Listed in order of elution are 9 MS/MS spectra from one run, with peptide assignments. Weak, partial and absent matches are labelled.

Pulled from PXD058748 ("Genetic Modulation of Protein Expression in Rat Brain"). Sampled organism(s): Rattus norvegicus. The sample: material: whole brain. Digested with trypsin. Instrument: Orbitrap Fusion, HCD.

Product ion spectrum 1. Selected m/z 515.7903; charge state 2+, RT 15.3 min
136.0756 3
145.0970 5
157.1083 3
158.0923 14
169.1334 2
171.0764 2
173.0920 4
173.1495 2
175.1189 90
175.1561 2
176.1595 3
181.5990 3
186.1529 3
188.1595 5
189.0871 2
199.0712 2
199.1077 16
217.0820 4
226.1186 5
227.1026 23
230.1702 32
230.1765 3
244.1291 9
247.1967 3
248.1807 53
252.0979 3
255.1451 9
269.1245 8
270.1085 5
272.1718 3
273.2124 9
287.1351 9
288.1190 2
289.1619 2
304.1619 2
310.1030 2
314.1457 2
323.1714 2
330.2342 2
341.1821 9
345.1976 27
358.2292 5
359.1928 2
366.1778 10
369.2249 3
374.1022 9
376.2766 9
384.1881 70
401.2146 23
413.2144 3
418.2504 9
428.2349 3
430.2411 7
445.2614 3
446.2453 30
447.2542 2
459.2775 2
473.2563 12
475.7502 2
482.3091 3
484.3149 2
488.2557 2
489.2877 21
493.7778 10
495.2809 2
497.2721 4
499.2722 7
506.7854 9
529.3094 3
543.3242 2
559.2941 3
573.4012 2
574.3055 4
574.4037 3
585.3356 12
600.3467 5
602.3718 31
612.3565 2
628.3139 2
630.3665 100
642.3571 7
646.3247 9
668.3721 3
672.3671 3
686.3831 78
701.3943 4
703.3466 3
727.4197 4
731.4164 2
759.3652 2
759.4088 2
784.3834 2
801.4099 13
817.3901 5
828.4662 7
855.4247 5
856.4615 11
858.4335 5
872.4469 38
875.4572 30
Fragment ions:
  175.1189 y(1)
  304.1619 y(2)
  401.2146 y(3)
  585.3356 y(5)
  686.3831 y(6)
  345.1976 b(1)
  446.2453 b(2)
  630.3665 b(4)
  727.4197 b(5)
  856.4615 b(6)
  157.1083 y(1)-H2O
  158.0923 y(1)-NH3
  287.1351 y(2)-NH3
  384.1881 y(3)-NH3
  497.2721 y(4)-NH3
  668.3721 y(6)-H2O
  428.2349 b(2)-H2O
  499.2722 b(3)-H2O
  612.3565 b(4)-H2O
  418.2504 a(2)
  489.2877 a(3)
  602.3718 a(4)
  828.4662 a(6)
  506.7854 precursor-H2O++
  145.0970 int TA-CO
  173.0920 int TA
  199.1077 int PE-CO
  227.1026 int PE
  230.1702 whole tag
What it could be:
1. (tmt)-DTALPER, probability 40%
2. something unlisted, probability 60%

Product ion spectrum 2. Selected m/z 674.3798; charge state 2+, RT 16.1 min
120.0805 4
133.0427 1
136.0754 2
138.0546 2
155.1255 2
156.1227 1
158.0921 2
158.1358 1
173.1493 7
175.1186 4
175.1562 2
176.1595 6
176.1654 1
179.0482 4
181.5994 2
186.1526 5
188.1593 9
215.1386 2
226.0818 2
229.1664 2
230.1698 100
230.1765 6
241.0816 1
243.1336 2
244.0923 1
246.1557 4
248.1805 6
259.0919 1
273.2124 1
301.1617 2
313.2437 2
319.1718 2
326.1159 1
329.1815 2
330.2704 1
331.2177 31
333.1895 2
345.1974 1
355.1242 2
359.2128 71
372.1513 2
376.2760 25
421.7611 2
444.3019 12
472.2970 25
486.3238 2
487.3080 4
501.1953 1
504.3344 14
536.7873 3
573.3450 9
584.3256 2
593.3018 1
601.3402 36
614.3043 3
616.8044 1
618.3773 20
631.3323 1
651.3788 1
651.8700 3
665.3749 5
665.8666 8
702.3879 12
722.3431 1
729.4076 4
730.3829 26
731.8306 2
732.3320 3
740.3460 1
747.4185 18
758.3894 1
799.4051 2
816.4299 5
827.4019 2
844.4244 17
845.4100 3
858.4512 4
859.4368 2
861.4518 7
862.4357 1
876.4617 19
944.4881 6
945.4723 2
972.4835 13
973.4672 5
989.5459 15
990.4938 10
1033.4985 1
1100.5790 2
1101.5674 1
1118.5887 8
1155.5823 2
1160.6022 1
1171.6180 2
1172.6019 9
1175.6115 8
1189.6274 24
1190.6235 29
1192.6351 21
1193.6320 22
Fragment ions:
  376.2760 y(1)
  504.3344 y(2)
  618.3773 y(3)
  747.4185 y(4)
  876.4617 y(5)
  989.5459 y(6)
  359.2128 b(1)
  472.2970 b(2)
  601.3402 b(3)
  730.3829 b(4)
  844.4244 b(5)
  972.4835 b(6)
  486.3238 y(2)-H2O
  487.3080 y(2)-NH3
  729.4076 y(4)-H2O
  858.4512 y(5)-H2O
  859.4368 y(5)-NH3
  827.4019 b(5)-NH3
  331.2177 a(1)
  444.3019 a(2)
  573.3450 a(3)
  702.3879 a(4)
  816.4299 a(5)
  944.4881 a(6)
  665.3749 precursor-H2O++
  665.8666 precursor-NH3++
  215.1386 int IE-CO
  226.0818 int EN-H2O
  241.0816 int EE-H2O
  243.1336 int IE
  244.0923 int EN
  259.0919 int EE
  372.1513 int ENQ
  501.1953 int EENQ
  230.1698 whole tag
What it could be:
1. (tmt)-EIEENQK(tmt), probability 90%
Modifications: a TMT 6/10/11-plex tag on the N-terminus and a TMT 6/10/11-plex tag on K7
Mass error: +0.2 ppm
Backbone bonds with an ion: 6 of 6
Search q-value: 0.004

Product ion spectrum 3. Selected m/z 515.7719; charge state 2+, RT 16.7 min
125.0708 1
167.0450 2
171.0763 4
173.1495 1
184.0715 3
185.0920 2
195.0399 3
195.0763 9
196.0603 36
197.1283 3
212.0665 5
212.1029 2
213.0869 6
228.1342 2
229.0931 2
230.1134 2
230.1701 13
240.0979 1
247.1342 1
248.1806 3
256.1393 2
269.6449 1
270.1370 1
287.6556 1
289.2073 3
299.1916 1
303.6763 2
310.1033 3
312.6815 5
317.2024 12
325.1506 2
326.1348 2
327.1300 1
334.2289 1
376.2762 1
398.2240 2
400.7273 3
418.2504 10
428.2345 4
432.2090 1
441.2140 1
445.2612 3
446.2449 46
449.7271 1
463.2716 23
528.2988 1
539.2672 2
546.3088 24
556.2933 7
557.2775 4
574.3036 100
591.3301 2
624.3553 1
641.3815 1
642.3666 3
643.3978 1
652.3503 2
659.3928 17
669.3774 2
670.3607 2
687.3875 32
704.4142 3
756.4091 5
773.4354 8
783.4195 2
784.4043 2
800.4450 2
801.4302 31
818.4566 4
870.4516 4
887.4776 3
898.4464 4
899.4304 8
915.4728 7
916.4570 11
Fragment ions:
  230.1134 y(2)
  317.2024 b(1)
  446.2449 b(2)
  574.3036 b(3)
  687.3875 b(4)
  801.4302 b(5)
  915.4728 b(6)
  212.1029 y(2)-H2O
  213.0869 y(2)-NH3
  327.1300 y(3)-NH3
  428.2345 b(2)-H2O
  556.2933 b(3)-H2O
  557.2775 b(3)-NH3
  669.3774 b(4)-H2O
  670.3607 b(4)-NH3
  783.4195 b(5)-H2O
  784.4043 b(5)-NH3
  898.4464 b(6)-NH3
  289.2073 a(1)
  418.2504 a(2)
  546.3088 a(3)
  659.3928 a(4)
  773.4354 a(5)
  887.4776 a(6)
  228.1342 int LN
  229.0931 int NN
  230.1701 whole tag
What it could be:
1. (tmt)-SEQLNNP, probability 90%
Modifications: a TMT 6/10/11-plex tag on the N-terminus
Mass error: -0.1 ppm
Backbone bonds with an ion: 6 of 6
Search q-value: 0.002

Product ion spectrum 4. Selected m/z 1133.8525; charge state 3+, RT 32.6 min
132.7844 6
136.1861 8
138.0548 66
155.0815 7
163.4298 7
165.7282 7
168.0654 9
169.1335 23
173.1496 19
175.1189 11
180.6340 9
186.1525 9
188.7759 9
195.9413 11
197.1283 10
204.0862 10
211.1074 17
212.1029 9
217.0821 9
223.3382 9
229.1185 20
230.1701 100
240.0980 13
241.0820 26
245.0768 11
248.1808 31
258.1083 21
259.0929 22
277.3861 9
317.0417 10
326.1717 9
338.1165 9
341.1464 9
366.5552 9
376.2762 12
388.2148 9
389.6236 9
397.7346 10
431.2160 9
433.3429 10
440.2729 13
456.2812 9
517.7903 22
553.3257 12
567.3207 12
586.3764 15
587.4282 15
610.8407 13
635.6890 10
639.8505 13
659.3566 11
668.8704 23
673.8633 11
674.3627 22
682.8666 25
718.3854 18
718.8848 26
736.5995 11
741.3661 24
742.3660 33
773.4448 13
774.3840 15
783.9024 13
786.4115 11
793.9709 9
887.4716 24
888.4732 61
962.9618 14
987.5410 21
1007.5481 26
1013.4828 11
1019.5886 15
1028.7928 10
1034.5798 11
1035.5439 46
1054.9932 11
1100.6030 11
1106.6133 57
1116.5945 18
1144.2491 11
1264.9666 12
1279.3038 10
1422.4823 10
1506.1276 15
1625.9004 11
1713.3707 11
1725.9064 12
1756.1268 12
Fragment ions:
  587.4282 b(1)
  1034.5798 b(5)
  517.7903 b(5)++
  567.3207 b(6)++
  610.8407 b(7)++
  682.8666 b(9)++
  718.3854 b(10)++
  783.9024 b(11)++
  962.9618 b(14)++
  258.1083 y(2)-H2O
  259.0929 y(2)-NH3
  673.8633 b(9)-H2O++
  230.1701 whole tag
  718.8848 b(10)++ isotope
What it could be:
1. (tmt)-K(tmt)TGEC(cam)VSGSAMENDEATEVTDEPVEQE, probability 85%
2. something unlisted, probability 15%
Modifications: a TMT 6/10/11-plex tag on the N-terminus, a TMT 6/10/11-plex tag on K1 and carbamidomethylation on C5
Mass error: -0.8 ppm
Backbone bonds with an ion: 8 of 26
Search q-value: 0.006

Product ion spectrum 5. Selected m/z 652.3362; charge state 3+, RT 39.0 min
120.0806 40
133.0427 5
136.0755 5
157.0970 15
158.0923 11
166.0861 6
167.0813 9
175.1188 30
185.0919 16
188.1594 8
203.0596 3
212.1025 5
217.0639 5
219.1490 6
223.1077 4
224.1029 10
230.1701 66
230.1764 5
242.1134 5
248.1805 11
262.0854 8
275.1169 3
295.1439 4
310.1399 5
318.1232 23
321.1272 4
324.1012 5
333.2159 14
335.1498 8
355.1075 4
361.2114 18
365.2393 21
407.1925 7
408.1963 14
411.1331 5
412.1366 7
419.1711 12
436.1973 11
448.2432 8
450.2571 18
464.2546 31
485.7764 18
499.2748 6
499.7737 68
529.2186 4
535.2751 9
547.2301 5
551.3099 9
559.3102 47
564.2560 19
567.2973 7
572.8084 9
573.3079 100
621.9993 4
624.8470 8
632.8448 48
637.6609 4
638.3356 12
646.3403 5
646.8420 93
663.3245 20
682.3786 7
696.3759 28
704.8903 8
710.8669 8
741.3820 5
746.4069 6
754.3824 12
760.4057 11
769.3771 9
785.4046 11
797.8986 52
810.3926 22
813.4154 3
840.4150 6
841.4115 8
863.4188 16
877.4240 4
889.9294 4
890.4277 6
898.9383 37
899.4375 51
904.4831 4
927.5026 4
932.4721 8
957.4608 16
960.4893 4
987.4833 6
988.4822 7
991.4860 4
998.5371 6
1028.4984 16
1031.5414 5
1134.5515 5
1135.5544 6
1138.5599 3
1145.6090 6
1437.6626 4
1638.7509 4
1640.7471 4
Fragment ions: -
What it could be: unassigned

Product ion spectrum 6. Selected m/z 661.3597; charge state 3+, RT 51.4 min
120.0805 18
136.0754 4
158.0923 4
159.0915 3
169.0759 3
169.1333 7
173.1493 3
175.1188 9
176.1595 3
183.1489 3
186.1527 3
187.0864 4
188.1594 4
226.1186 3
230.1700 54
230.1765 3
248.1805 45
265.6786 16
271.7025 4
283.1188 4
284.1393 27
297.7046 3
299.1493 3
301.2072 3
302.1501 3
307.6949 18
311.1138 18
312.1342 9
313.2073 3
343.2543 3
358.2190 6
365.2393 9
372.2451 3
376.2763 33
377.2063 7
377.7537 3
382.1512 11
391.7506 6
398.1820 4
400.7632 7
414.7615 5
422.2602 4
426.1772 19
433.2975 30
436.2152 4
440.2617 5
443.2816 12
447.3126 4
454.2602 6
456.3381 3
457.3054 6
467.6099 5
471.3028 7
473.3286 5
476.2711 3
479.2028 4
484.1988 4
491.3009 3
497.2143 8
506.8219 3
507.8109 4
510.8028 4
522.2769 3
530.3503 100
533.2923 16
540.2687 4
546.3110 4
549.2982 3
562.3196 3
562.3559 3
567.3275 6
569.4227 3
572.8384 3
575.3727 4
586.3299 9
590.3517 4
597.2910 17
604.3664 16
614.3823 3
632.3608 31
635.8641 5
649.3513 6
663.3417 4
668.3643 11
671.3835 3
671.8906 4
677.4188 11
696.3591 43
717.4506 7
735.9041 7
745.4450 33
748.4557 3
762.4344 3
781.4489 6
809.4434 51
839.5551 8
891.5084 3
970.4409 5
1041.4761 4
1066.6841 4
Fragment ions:
  175.1188 y(1)
  436.2152 y(4)
  549.2982 y(5)
  663.3417 y(6)
  970.4409 y(8)
  1041.4761 y(9)
  614.3823 b(3)
  307.6949 b(3)++
  358.2190 b(4)++
  414.7615 b(5)++
  471.3028 b(6)++
  506.8219 b(7)++
  158.0923 y(1)-NH3
  120.0805 imm F
  230.1700 whole tag
What it could be:
1. (tmt)-RLDTLLAC(cam)FNLSSSR, probability 75%
2. something unlisted, probability 25%

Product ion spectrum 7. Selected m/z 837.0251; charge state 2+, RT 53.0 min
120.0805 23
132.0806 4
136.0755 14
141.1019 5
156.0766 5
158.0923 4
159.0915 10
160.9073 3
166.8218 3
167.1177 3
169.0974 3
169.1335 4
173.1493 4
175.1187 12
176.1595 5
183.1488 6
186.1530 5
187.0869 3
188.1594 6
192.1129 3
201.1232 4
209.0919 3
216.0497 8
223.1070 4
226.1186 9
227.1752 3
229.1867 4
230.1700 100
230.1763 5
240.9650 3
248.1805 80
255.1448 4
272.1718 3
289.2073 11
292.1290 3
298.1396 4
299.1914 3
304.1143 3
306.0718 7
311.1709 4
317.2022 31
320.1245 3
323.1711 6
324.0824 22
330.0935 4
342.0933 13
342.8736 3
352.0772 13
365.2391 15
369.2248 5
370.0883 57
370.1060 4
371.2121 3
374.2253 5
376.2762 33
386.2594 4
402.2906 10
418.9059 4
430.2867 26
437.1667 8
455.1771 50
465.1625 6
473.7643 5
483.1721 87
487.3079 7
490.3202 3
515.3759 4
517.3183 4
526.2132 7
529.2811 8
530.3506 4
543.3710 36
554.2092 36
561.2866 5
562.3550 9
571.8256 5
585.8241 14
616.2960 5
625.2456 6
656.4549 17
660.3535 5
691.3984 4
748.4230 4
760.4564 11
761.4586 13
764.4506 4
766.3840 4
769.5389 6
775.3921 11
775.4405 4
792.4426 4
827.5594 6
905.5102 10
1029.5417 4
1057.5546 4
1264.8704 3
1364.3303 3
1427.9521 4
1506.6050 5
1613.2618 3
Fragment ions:
  376.2762 y(1)
  562.3550 y(2)
  760.4564 y(4)
  317.2022 b(1)
  430.2867 b(2)
  543.3710 b(3)
  656.4549 b(4)
  769.5389 b(5)
  289.2073 a(1)
  402.2906 a(2)
  515.3759 a(3)
  159.0915 imm W
  230.1700 whole tag
What it could be:
1. (tmt)-SLLLIGSPTWK(tmt), probability 85%
2. something unlisted, probability 15%
Modifications: a TMT 6/10/11-plex tag on the N-terminus and a TMT 6/10/11-plex tag on K11
Mass error: +1.6 ppm
Backbone bonds with an ion: 8 of 10
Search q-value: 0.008

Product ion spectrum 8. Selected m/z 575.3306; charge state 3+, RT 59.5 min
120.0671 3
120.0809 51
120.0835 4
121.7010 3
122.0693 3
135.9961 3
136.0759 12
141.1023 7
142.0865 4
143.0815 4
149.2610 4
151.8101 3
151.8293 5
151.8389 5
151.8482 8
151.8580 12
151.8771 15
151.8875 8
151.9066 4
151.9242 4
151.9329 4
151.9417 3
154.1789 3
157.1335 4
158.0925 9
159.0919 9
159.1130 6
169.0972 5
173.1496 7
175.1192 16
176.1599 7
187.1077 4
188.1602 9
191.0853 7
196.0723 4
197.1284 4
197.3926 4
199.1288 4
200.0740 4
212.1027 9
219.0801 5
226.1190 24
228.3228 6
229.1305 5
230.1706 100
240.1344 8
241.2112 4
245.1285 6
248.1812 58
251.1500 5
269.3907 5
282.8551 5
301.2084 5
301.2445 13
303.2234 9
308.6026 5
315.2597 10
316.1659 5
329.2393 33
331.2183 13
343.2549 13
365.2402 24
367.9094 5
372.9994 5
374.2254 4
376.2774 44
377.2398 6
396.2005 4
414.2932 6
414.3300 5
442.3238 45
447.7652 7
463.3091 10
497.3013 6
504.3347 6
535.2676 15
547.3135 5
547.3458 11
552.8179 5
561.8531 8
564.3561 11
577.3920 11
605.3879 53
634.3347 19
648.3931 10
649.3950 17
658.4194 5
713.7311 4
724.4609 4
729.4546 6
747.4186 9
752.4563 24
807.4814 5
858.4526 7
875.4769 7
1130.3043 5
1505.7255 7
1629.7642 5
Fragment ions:
  175.1192 y(1)
  535.2676 y(5)
  634.3347 y(6)
  747.4186 y(7)
  875.4769 y(8)
  329.2393 b(1)
  442.3238 b(2)
  605.3879 b(3)
  752.4563 b(4)
  158.0925 y(1)-NH3
  229.1305 y(2)-NH3
  858.4526 y(8)-NH3
  301.2445 a(1)
  414.3300 a(2)
  577.3920 a(3)
  724.4609 a(4)
  120.0809 imm F
  136.0759 imm Y
  230.1706 whole tag
What it could be:
1. (tmt)-VLYFPQIVSMAAR, probability 99%
Modifications: a TMT 6/10/11-plex tag on the N-terminus
Mass error: +0.3 ppm
Backbone bonds with an ion: 9 of 12
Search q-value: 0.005

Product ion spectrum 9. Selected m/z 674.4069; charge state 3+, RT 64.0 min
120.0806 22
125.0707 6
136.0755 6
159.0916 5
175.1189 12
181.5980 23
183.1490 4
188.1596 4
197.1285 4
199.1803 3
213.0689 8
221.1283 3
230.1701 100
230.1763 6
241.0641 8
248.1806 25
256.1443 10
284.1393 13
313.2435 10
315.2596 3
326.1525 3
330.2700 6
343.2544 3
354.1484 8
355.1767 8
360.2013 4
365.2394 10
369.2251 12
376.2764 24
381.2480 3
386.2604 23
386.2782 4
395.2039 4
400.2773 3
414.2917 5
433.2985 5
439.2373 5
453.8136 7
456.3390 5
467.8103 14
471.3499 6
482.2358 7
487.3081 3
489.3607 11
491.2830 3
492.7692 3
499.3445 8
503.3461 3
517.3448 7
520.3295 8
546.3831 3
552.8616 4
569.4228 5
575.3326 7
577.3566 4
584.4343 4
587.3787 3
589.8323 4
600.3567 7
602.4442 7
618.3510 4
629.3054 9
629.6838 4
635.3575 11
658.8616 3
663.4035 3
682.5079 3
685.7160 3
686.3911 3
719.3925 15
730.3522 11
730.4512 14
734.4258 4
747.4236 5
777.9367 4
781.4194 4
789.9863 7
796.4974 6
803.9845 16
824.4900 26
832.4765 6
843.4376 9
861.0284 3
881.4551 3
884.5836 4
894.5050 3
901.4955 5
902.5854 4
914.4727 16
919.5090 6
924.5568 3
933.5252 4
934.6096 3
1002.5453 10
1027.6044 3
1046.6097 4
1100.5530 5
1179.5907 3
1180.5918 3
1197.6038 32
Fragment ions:
  376.2764 y(1)
  489.3607 y(2)
  602.4442 y(3)
  902.5854 y(6)
  491.2830 b(2)
  719.3925 b(4)
  832.4765 b(5)
  919.5090 b(6)
  471.3499 y(2)-H2O
  584.4343 y(3)-H2O
  884.5836 y(6)-H2O
  901.4955 b(6)-H2O
  1002.5453 b(7)-H2O
  120.0806 imm F
  230.1701 whole tag
What it could be:
1. (tmt)-FNLDLSTVTQALLK(tmt), probability 90%
Modifications: a TMT 6/10/11-plex tag on the N-terminus and a TMT 6/10/11-plex tag on K14
Mass error: +0.7 ppm
Backbone bonds with an ion: 8 of 13
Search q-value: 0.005